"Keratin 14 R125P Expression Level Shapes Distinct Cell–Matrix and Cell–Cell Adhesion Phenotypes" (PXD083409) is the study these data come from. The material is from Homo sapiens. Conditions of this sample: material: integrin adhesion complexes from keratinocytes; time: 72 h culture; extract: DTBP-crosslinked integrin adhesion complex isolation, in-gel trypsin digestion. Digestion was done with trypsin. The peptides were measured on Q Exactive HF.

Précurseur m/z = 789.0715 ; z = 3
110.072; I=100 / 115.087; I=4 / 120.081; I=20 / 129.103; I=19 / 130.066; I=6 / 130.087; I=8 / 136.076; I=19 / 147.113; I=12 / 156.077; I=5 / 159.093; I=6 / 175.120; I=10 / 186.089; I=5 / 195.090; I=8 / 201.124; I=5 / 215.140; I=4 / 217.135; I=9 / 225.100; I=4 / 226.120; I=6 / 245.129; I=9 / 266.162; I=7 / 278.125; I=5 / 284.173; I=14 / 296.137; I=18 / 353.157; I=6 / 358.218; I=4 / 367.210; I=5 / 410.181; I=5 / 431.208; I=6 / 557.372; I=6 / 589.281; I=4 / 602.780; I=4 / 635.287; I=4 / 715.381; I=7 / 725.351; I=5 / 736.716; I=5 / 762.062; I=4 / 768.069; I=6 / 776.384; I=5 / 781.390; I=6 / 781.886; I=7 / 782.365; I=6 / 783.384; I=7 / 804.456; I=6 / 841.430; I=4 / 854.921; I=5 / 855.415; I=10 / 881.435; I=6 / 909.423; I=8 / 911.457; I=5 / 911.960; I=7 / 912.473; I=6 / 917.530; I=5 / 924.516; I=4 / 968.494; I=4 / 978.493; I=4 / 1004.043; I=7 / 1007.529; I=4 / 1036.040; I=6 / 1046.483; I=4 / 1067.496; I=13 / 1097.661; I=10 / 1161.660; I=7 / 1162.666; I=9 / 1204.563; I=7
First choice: TGHGGPQFVADHPFLFLIM(ox)HK 99%
Elemental formula: C111H161N29O27S
Mass error: +3.8 ppm
Matched intensity: 68%
Cleavages seen: 15 of 20
Protein match: Plasminogen activator inhibitor 2 (SERPINB2, P05120)
Peak annotations: 110.07 immonium H; 120.08 immonium F; 129.10 y1-H2O; 130.09 y1-NH3; 147.11 y1; 195.09 int(GH); 217.14 int(PF-CO); 226.12 int(PQ); 245.13 int(PF); 266.16 y2-H2O; 278.13 b3-H2O; 284.17 y2; 296.14 b3; 353.16 b4; 367.21 y3-CH4SO; 410.18 b5; 431.21 y3; 602.78 b12++; 635.29 b7; 781.39 b15++; 781.89 b15++ isotope; 782.37 b8; 783.38 prec-NH3+++; 804.46 y6; 854.92 b16++; 881.44 b9; 911.46 b17++; 911.96 b17++ isotope; 917.53 y7; 1067.50 b11; 1097.66 y9-CH4SO; 1161.66 y9; 1162.67 y9 isotope; 1204.56 b12